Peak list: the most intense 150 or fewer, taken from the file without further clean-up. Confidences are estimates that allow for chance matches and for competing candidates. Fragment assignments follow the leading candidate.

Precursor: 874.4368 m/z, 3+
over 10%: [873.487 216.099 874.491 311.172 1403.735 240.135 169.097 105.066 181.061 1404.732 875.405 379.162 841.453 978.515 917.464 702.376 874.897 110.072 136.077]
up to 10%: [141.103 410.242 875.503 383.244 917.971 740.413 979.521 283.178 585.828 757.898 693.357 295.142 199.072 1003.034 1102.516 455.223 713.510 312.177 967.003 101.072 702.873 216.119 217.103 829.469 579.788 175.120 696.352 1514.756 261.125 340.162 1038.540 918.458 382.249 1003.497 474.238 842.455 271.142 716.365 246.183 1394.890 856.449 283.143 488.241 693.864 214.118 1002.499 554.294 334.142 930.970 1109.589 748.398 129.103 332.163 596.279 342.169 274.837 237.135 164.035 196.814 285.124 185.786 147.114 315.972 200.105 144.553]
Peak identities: y(1) at 147.114, y(2) at 246.183, y(3) at 383.244, y(6) at 740.413, y(7) at 841.453, y(8) at 978.515, y(12) at 1403.735, y(12)++ at 702.376, y(17)++ at 917.464, y(18)++ at 967.003, y(19)++ at 1002.499, b(2) at 216.099, b(3) at 379.162, y(1)-H2O at 129.103, y(12)-H2O++ at 693.357, y(13)-NH3 at 1514.756, y(13)-NH3++ at 757.898, b(2)-NH3 at 199.072, int. PA-CO at 141.103, int. PA at 169.097, int. AQ at 200.105, int. AAA at 214.118, int. HV at 237.135, int. PAA at 240.135, int. YP at 261.125, int. PAAA at 311.172, int. YPA at 332.163, int. PAAAV at 410.242, imm. Q at 101.072, imm. H at 110.072, imm. Y at 136.077, b(2) isotope at 217.103, int. PAAA isotope at 312.177, y(12)-H2O++ isotope at 693.864, y(12)++ isotope at 702.873, y(7) isotope at 842.455, y(17)++ isotope at 917.971, y(8) isotope at 979.521, y(12) isotope at 1404.732
Match: SQYPAAAVGSSAQPSQIHTQTQHVK, probability 0.99
Modifications: none; Chemical formula: C112H177N35O38; Calculated monoisotopic mass: 2620.2994 Da; Precursor mass error: -4.1 ppm; Backbone bonds with an ion: 12 of 24; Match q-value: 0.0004; Protein match: Uncharacterized protein (NCU09483, V5IQD1); Residues: 113-137; Species: Neurospora crassa; Observed mass: 2620.289 Da

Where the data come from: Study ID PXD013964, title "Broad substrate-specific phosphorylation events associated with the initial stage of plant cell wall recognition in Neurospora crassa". Sample origin: Neurospora crassa. Experimental condition: strain: FGSC 2489; genotype: wild type; medium: Vogel's salts, pre-grown on 2% sucrose; treatment: cellobiose; dose: 0.5%; time: 2 minute. Proteolytic enzyme: trypsin. Note that the instrument was Q Exactive.